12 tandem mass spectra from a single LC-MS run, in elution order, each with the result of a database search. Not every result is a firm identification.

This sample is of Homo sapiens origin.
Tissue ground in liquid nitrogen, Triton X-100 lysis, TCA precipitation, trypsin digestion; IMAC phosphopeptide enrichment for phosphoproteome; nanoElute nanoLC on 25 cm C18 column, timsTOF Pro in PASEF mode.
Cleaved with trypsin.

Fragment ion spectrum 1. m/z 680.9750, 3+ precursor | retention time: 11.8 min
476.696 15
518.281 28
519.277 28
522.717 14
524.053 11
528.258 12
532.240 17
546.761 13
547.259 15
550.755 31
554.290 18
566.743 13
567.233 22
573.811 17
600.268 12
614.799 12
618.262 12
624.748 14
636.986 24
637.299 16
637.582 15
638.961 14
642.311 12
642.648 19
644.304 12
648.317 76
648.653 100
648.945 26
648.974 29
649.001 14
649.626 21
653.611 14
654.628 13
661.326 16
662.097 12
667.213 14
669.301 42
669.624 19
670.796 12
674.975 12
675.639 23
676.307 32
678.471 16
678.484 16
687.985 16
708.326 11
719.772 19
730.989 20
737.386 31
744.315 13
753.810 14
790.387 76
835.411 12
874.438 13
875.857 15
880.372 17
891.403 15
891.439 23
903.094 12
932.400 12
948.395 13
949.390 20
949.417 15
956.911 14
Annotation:
* 518.281 = y4
* 790.387 = y7 +GQS
* 891.439 = y8 +T
* 546.761 = y10++ +NS
* 949.417 = b8
* 532.240 = b9++ +N
* 737.386 = b7-H3PO4
* 932.400 = b8-NH3
* 566.743 = b10-H2O++
* 567.233 = b10-NH3++
* 753.810 = b14-NH3++
* 648.317 = precursor-H3PO4+++
* 674.975 = precursor-H2O+++
* 547.259 = y10++ M+1
* 648.653 = precursor-H3PO4+++ M+1
ID: VRPSS[+79.9663]DLNNSTGQSPHHK (40%); VRPS[+79.9663]SDLNNSTGQSPHHK (35%); VRPSSDLNNS[+79.9663]TGQSPHHK (15%)
Same sequence; the site is what is uncertain.

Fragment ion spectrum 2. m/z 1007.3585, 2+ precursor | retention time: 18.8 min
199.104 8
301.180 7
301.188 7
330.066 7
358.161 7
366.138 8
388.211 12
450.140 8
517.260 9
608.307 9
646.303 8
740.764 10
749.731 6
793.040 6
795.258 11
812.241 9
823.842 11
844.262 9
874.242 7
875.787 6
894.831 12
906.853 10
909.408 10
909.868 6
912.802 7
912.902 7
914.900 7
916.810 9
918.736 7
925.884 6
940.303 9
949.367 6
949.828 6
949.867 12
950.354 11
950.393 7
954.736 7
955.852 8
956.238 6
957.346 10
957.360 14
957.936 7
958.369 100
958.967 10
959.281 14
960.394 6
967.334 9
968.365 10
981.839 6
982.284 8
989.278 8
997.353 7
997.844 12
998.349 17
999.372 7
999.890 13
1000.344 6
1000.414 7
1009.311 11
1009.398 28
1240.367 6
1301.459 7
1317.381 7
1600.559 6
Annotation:
* 301.188 = y3 +PGK
* 517.260 = y5 +ES
* 646.303 = y6 +E
* 844.262 = b7
* 958.369 = precursor-H3PO4++
* 998.349 = precursor-H2O++
* 358.161 = internal EVE
ID: S[+79.9663]RSTC[+57.0215]GDS[+79.9663]EVEEESPGK (60%); SRS[+79.9663]TC[+57.0215]GDS[+79.9663]EVEEESPGK (15%); SRST[+79.9663]C[+57.0215]GDS[+79.9663]EVEEESPGK (5%); other (20%)
Same sequence; the site is what is uncertain.

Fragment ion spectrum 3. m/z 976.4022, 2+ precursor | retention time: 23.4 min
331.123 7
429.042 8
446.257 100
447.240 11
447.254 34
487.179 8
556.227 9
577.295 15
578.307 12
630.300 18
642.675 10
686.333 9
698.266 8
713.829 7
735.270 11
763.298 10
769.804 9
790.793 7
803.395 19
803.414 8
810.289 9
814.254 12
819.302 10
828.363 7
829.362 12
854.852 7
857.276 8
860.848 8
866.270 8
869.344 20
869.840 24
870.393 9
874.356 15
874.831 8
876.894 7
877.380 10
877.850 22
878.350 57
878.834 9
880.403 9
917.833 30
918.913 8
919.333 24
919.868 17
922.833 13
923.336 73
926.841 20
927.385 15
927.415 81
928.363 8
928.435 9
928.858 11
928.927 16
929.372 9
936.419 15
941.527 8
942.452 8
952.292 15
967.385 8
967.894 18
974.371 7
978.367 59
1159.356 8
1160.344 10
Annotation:
* 630.300 = y5
* 713.829 = y12-H3PO4++
* 828.363 = y14-H3PO4++
* 876.894 = y15-H3PO4++
* 974.371 = b9-H3PO4
* 556.227 = b10-H3PO4++
* 927.415 = precursor-H3PO4++
* 967.385 = precursor-H2O++
* 967.894 = precursor-NH3++
ID: TPNDGS[+79.9663]YEQHISHMQK (65%); TPNDGSYEQHIS[+79.9663]HMQK (20%); other (15%)
Same sequence; the site is what is uncertain.

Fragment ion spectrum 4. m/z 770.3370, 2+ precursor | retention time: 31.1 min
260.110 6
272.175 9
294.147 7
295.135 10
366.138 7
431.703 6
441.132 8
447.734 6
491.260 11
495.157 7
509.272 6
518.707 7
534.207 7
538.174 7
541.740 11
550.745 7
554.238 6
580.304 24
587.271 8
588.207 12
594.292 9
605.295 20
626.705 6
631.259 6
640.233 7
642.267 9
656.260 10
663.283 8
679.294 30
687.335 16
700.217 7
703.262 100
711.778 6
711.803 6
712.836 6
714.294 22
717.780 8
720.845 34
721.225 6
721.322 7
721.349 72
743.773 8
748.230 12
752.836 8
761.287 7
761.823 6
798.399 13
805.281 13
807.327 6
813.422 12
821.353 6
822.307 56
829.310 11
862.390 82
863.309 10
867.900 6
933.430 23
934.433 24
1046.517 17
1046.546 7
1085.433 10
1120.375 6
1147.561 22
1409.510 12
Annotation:
* 294.147 = y2 +M[+15.9949]K
* 862.390 = y8
* 431.703 = y8++
* 933.430 = y9 +A
* 1046.517 = y10 +L
* 1147.561 = y11 +T
* 798.399 = y8-CH4SO
* 295.135 = b3-H3PO4
* 509.272 = b5-H3PO4
* 580.304 = b6-H3PO4
* 721.349 = precursor-H3PO4++
* 761.823 = precursor-NH3++
* 934.433 = y9 M+1
ID: S[+79.9663]PQTLAPVGEDAM[+15.9949]K (90%)
Formula: C61H103N16O26PS; Precursor mass error: -6.1 ppm; Explained intensity: 33%; Cleavages seen: 5 of 13; Order not shown by the fragments: S1-Q3, P7-A12, M13-K14

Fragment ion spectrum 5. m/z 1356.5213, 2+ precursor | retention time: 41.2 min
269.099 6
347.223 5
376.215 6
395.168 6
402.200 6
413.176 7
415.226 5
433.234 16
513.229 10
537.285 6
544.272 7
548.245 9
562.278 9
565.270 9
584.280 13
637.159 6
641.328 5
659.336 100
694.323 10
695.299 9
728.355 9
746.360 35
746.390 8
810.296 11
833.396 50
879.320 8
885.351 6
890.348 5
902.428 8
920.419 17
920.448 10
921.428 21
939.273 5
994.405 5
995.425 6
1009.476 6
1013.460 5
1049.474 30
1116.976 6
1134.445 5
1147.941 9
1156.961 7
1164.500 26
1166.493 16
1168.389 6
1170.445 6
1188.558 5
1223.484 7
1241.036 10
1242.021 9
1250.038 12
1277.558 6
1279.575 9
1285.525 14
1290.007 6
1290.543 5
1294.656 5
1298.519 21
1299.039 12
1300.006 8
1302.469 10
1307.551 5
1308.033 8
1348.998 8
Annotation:
* 376.215 = y3 +TQK
* 433.234 = y4 +G
* 562.278 = y5 +E
* 659.336 = y6 +P
* 746.360 = y7 +S
* 833.396 = y8 +S
* 920.419 = y9 +S
* 1049.474 = y10 +E
* 1164.500 = y11 +D
* 1277.558 = y12 +L
* 810.296 = b7
* 415.226 = y4-H2O
* 544.272 = y5-H2O
* 641.328 = y6-H2O
* 728.355 = y7-H2O
* 902.428 = y9-H2O
* 879.320 = b8-H3PO4
* 1307.551 = precursor-H3PO4++
* 513.229 = internal PEGTQ
ID: GLNTS[+79.9663]QES[+79.9663]DDDILDESSSPEGTQK (60%); GLNT[+79.9663]SQES[+79.9663]DDDILDESSSPEGTQK (30%); other (10%)
Same sequence; the site is what is uncertain.

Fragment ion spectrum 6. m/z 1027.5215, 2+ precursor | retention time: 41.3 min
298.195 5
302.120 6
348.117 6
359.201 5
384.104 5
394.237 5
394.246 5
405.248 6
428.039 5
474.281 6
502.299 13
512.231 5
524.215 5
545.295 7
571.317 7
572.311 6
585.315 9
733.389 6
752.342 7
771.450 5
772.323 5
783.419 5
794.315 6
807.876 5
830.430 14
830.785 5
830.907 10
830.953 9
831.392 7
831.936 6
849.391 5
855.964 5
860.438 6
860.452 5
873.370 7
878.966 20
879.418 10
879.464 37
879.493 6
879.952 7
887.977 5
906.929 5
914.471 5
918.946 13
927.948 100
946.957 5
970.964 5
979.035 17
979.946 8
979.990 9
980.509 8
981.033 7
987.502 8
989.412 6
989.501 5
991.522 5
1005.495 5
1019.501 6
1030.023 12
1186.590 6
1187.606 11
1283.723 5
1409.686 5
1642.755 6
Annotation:
* 359.201 = y3 +SPR
* 545.295 = y5 +VS
* 860.452 = y8 +LSD
* 1186.590 = y11 +PTQ
* 830.907 = y15++
* 879.418 = y16++ +P
* 927.948 = y17++ +P
* 394.246 = b4
* 733.389 = y14-H3PO4++
* 1642.755 = y15-H2O
* 830.430 = y16-H3PO4++
* 878.966 = y17-H3PO4++
* 918.946 = y17-H2O++
* 914.471 = y18-H3PO4++
* 571.317 = b6-NH3
* 405.248 = internal PPPI
* 502.299 = internal PPPPI
* 879.464 = y17-H3PO4++ M+1
ID: KAPPPPIS[+79.9663]PTQLSDVSSPR (95%)
Formula: C87H145N24O31P; Precursor mass error: +1.9 ppm; Explained intensity: 48%; Cleavages seen: 7 of 18; Order not shown by the fragments: K1-A2, P5-S8, P9-Q11, L12-D14, V15-S16, S17-R19

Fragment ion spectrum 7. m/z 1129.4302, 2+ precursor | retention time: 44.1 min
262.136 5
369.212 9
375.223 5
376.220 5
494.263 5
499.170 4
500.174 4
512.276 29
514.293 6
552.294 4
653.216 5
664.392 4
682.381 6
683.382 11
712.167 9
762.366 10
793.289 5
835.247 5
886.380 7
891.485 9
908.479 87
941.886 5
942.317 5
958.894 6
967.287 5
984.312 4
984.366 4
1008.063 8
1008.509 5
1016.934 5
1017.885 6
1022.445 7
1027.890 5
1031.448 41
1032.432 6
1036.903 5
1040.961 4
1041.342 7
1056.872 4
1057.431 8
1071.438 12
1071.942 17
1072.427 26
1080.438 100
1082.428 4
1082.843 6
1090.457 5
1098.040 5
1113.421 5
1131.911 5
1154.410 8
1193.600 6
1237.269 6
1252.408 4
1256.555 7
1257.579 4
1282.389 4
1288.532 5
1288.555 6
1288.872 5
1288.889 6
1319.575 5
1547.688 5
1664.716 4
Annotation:
* 262.136 = y2 +DK
* 375.223 = y3 +L
* 512.276 = y4 +H
* 682.381 = y6 +GI
* 908.479 = y8 +PE
* 1193.600 = y11 +DGL
* 712.167 = b7
* 1237.269 = b12
* 942.317 = b18++
* 494.263 = y4-H2O
* 958.894 = y18-H3PO4++
* 1027.890 = y19-NH3++
* 499.170 = b6-H3PO4
* 1252.408 = b13-H3PO4
* 1080.438 = precursor-H3PO4++
ID: GEGGS[+79.9663]EDGS[+79.9663]EDGLPEGIHLDK (90%)
Formula: C85H134N24O44P2; Precursor mass error: -0.1 ppm; Explained intensity: 45%; Cleavages seen: 8 of 20; Order not shown by the fragments: G1-D7, G8-E10, D11-G12, P14-E15, G16-I17, D20-K21

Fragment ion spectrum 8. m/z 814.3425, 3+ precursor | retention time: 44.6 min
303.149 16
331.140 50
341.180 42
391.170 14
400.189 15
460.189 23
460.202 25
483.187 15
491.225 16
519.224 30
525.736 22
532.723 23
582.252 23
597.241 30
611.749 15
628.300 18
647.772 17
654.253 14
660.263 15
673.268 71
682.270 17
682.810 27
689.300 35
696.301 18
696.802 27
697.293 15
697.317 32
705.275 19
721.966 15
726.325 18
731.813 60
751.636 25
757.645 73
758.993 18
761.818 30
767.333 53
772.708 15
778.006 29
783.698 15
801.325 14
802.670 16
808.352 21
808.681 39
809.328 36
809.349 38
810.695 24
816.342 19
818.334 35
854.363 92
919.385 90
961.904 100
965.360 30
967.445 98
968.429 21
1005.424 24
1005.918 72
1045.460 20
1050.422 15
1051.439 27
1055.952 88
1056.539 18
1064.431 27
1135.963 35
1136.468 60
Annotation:
* 689.300 = y5
* 818.334 = y6 +E
* 919.385 = y7 +T
* 460.202 = y7++
* 1050.422 = y8 +M
* 961.904 = y15++
* 1005.424 = y16++ +S
* 1055.952 = y17++ +T
* 1135.963 = y18++ +C[+57.0215]
* 757.645 = y18+++
* 331.140 = b3 +GLC[+57.0215]
* 519.224 = b5 +TS
* 816.342 = b8 +PAE
* 696.301 = b12++
* 761.818 = b13++ +M
* 801.325 = y6-NH3
* 1064.431 = b10-NH3
* 532.723 = b10-NH3++
* 303.149 = a3
* 491.225 = a5
* 808.352 = precursor-H2O+++
* 808.681 = precursor-NH3+++
* 696.802 = b12++ M+1
* 1136.468 = y18++ M+1
ID: GLC[+57.0215]TSPAEHQYFMTEY[+79.9663]VATR (90%)
Formula: C103H154N27O36PS2; Precursor mass error: -7.0 ppm; Explained intensity: 43%; Cleavages seen: 9 of 19; Order not shown by the fragments: G1-L2, P6-E8, H9-F12, Y16-R20

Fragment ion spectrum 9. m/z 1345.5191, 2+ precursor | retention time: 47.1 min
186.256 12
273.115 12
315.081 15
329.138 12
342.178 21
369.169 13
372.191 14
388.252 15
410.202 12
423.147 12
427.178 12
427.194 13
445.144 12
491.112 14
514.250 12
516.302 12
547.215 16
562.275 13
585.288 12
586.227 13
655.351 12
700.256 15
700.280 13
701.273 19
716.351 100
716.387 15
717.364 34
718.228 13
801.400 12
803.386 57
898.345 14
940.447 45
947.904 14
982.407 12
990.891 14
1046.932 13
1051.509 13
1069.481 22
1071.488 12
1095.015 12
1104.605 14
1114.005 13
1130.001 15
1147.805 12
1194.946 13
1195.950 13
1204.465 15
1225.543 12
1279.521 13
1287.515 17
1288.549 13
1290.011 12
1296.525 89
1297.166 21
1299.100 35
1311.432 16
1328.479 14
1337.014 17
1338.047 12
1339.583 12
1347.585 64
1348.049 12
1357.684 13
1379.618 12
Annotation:
* 716.351 = y6
* 803.386 = y7 +S
* 940.447 = y8 +H
* 1069.481 = y9 +E
* 1379.618 = y11 +YF
* 342.178 = b4
* 1311.432 = b12
* 273.115 = y2-NH3
* 1194.946 = y20-NH3++
* 700.280 = b7-H3PO4
* 1296.525 = precursor-H3PO4++
* 1337.014 = precursor-NH3++
ID: GLNGC[+57.0215]ES[+79.9663]PDADDYFEHSPLSEDR (90%)
Formula: C108H157N30O47PS; Precursor mass error: -1.5 ppm; Explained intensity: 35%; Cleavages seen: 6 of 22; Order not shown by the fragments: G1-G4, C5-D12, Y13-F14, P18-R23

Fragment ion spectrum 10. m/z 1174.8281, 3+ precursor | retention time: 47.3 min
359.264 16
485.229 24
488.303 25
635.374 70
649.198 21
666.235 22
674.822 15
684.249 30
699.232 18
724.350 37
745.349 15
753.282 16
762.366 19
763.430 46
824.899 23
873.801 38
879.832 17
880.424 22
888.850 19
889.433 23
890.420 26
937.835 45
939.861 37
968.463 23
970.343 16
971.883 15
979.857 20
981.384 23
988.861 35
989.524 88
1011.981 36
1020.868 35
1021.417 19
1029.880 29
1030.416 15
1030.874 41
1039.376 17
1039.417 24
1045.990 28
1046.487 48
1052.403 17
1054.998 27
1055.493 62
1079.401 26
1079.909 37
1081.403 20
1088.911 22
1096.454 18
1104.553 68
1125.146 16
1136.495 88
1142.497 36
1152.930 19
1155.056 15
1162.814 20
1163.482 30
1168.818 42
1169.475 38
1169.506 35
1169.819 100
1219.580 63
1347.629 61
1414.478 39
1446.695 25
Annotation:
* 359.264 = y3 +VIK
* 488.303 = y4 +E
* 635.374 = y5 +F
* 763.430 = y6 +Q
* 989.524 = y8 +PE
* 1104.553 = y9 +D
* 1219.580 = y10 +D
* 1347.629 = y11 +Q
* 1446.695 = y12 +V
* 824.899 = y14++ +TT
* 1054.998 = y19++
* 1155.056 = y21++ +TV
* 684.249 = b5
* 1414.478 = b11
* 873.801 = b15++
* 937.835 = b16++ +Q
* 880.424 = y15-NH3++
* 1045.990 = y19-H2O++
* 1046.487 = y19-NH3++
* 485.229 = b4-H3PO4
* 666.235 = b5-H2O
* 649.198 = b10-H2O++
* 699.232 = b11-NH3++
* 888.850 = b16-H3PO4++
* 979.857 = b17-NH3++
* 1029.880 = b18-H2O++
* 1039.417 = b19-H3PO4++
* 1079.401 = b19-H2O++
* 1079.909 = b19-NH3++
* 1168.818 = precursor-H2O+++
* 1055.493 = y19++ M+1
ID: RC[+57.0215]S[+79.9663]VTS[+79.9663]M[+15.9949]ESTVSSGTQTTVQDDPEQFEVIK (35%); RC[+57.0215]S[+79.9663]VTSM[+15.9949]ES[+79.9663]TVSSGTQTTVQDDPEQFEVIK (25%); RC[+57.0215]S[+79.9663]VT[+79.9663]SM[+15.9949]ESTVSSGTQTTVQDDPEQFEVIK (10%); RC[+57.0215]S[+79.9663]VTSM[+15.9949]ESTVS[+79.9663]SGTQTTVQDDPEQFEVIK (5%); other (25%)
Same sequence; the site is what is uncertain.

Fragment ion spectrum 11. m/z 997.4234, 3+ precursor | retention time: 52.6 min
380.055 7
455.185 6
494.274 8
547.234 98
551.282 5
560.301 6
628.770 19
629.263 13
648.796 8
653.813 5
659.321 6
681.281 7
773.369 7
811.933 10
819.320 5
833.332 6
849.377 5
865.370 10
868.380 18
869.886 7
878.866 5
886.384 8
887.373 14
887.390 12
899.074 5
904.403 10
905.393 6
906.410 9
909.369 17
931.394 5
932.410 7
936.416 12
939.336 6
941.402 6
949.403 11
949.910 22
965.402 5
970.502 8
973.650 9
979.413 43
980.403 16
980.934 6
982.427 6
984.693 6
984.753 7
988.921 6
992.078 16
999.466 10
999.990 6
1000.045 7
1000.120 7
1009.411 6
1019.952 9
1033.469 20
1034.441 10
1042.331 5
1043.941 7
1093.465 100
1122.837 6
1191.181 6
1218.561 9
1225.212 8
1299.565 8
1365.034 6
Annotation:
* 909.369 = y9
* 455.185 = y9++
* 1093.465 = y11 +PS
* 547.234 = y11++
* 628.770 = y12++ +Y
* 887.373 = y17++
* 979.413 = y19++ +PS
* 1043.941 = y20++ +E
* 659.321 = b6
* 773.369 = b7 +N
* 904.403 = b8 +M
* 878.866 = y17-NH3++
* 886.384 = b8-H2O
* 887.390 = b8-NH3
* 681.281 = internal PTGDFY
ID: TISIDENMEPSPTGDFYPSPSS[+79.9663]PAAGSR (70%); TISIDENMEPSPTGDFYPSPS[+79.9663]SPAAGSR (10%); TISIDENMEPSPTGDFYPSPSSPAAGS[+79.9663]R (5%)
Same sequence; the site is what is uncertain.

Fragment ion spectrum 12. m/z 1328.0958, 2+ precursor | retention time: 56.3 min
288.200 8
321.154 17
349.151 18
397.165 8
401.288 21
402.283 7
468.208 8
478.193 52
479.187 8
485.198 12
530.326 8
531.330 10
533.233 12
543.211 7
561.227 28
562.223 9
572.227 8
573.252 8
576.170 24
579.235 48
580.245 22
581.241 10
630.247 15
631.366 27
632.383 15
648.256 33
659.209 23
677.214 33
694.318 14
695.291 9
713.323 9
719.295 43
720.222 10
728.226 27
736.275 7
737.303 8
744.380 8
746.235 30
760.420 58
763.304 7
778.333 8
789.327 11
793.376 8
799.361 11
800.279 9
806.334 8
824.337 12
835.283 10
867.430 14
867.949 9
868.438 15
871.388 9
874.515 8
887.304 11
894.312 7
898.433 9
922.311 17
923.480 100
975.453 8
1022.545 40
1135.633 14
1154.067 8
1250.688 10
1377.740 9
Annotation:
* 288.200 = y2 +LR
* 401.288 = y3 +L
* 530.326 = y4 +E
* 631.366 = y5 +T
* 760.420 = y6 +E
* 923.480 = y7 +Y
* 1022.545 = y8 +V
* 1135.633 = y9 +L
* 1377.740 = y11 +QN
* 867.430 = y15++
* 576.170 = b5
* 677.214 = b6 +T
* 835.283 = b8 +SA
* 922.311 = b9 +S
* 349.151 = b4-H3PO4
* 478.193 = b5-H3PO4
* 579.235 = b6-H3PO4
* 659.209 = b6-H2O
* 746.235 = b7-H2O
* 737.303 = b8-H3PO4
* 824.337 = b9-H3PO4
* 485.198 = internal PDGSQ
* 573.252 = internal PETSAS
ID: [-17.0265]-QAS[+79.9663]PETSASPDGSQNLVYETELLR (99%)
Formula: C109H172N29O46P; Precursor mass error: +0.8 ppm; Explained intensity: 54%; Cleavages seen: 13 of 23; Order not shown by the fragments: Q1-E5, S7-A8, P10-S13, Q14-N15, L23-R24